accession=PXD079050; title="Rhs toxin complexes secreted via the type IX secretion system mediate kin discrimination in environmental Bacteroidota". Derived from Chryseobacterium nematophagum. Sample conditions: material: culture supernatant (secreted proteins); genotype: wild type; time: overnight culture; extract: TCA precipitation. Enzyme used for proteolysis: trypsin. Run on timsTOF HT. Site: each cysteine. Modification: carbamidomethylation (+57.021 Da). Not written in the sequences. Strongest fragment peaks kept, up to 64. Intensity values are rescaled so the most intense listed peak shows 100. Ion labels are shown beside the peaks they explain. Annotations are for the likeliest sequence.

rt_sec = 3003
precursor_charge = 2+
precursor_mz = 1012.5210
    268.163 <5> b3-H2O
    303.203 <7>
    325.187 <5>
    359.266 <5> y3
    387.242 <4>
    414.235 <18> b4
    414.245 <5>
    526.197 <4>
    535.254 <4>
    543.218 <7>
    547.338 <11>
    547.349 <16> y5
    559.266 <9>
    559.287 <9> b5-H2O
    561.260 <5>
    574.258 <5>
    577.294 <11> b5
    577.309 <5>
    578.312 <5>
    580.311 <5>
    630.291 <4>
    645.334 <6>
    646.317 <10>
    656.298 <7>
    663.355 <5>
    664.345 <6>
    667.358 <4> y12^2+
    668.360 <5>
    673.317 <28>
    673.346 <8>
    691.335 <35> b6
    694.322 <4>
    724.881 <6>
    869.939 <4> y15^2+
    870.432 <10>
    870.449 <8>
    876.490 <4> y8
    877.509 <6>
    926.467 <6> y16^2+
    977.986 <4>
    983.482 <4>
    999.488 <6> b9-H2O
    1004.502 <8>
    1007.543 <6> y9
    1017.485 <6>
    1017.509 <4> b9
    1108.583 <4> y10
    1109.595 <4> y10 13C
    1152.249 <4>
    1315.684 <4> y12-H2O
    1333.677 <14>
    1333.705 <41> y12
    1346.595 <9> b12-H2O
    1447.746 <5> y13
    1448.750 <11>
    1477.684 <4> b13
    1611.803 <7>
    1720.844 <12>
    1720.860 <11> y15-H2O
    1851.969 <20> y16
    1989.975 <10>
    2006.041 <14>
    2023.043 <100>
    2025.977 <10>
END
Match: ATLQYNPQTMSELSTLVK
Confidence: 99%
Other candidates: none found
Mods: none
Calculated monoisotopic mass: 2023.0296 Da
Error: -1.1 ppm
Intensity explained: 37%
Measured neutral mass: 2023.027 Da